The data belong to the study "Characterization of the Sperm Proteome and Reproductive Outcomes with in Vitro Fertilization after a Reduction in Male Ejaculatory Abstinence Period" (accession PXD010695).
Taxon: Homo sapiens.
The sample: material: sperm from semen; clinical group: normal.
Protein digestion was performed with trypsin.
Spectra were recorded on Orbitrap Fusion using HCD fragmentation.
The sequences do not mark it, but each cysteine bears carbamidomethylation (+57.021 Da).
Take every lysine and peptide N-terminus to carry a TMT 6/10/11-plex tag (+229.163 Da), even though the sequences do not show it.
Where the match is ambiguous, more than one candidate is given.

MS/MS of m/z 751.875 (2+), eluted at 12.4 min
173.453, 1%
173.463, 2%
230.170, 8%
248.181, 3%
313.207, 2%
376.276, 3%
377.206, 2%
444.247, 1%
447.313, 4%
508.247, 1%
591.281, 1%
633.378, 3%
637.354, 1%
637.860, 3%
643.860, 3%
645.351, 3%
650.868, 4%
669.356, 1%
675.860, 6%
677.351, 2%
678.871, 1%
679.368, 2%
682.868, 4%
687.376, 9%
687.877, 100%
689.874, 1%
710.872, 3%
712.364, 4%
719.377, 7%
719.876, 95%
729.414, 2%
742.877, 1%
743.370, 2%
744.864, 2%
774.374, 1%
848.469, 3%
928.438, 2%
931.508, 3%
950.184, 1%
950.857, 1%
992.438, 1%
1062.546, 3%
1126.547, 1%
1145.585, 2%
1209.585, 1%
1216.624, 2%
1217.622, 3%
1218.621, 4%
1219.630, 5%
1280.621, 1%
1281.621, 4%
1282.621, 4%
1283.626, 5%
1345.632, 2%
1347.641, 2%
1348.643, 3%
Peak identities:
  230.170 cleaved tag
  376.276 y1
  377.206 b1
  444.247 b2-CH4SO
  447.313 y2
  508.247 b2
  591.281 b3-CH4SO
  633.378 y4
  719.876 precursor-CH4SO 2+
  742.877 precursor-H2O 2+
  848.469 y6
  931.508 y7-CH4SO
  992.438 b7-CH4SO
  1062.546 y8-CH4SO
  1126.547 y8
Peptide call: M[+15.9949]MM[+15.9949]QSGEAK
Posterior probability: 85%
Modified residues: oxidation on M1 and oxidation on M3 | Calculated mass: 1501.7345 Da | Source protein: ADP/ATP translocase 4 (SLC25A31, Q9H0C2) | Species: Homo sapiens | Measured neutral mass: 1501.735 Da | Order taken from the database: Q4-S5, G6-E7